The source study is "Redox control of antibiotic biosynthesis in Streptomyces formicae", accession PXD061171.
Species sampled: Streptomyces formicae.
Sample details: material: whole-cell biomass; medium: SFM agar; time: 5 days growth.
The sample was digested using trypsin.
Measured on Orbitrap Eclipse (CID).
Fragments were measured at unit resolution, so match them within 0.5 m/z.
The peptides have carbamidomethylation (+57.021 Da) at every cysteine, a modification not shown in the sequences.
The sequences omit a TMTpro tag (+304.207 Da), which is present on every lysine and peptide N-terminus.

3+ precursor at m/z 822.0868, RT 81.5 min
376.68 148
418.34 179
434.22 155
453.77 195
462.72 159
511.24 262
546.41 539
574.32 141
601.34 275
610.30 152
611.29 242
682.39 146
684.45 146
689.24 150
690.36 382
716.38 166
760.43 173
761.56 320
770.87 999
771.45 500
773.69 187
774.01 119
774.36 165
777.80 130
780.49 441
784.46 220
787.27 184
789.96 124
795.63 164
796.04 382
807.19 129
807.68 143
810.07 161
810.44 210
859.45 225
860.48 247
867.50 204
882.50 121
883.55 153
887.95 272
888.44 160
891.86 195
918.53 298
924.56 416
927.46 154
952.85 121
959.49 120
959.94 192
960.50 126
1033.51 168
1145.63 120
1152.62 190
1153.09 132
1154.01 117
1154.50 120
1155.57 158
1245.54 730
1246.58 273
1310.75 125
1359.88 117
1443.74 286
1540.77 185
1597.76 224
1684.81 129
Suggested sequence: LQPHSGPPTPDDLDELLCR
Posterior probability: 99%
Modifications: only the fixed ones | Molecular formula: C100[13C]7H171N27[15N]2O35S | Monoisotopic mass: 2463.2389 Da | Error: -0.1 ppm | Intensity explained: 51% | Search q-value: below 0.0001 | Protein: cAMP-binding proteins-catabolite gene activator and regulatory subunit of cAMP-dependent protein kinase (KY5_0683, A0A291Q1T7) | Location: 318-336
Ions assigned: 690.36 y5; 918.53 y7; 1033.51 y8; 1245.54 y10; 1443.74 y12; 1540.77 y13; 770.87 y13 2+; 1597.76 y14; 1684.81 y15; 959.94 y17 2+; 418.34 b1; 546.41 b2; 780.49 b4; 867.50 b5; 434.22 b5 2+; 924.56 b6; 462.72 b6 2+; 511.24 b7 2+; 610.30 b9 2+; 716.38 b11 2+; 774.01 b12 2+; 887.95 b14 2+; 1145.63 b18 2+; 601.34 b9-H2O 2+; 1246.58 y10 13C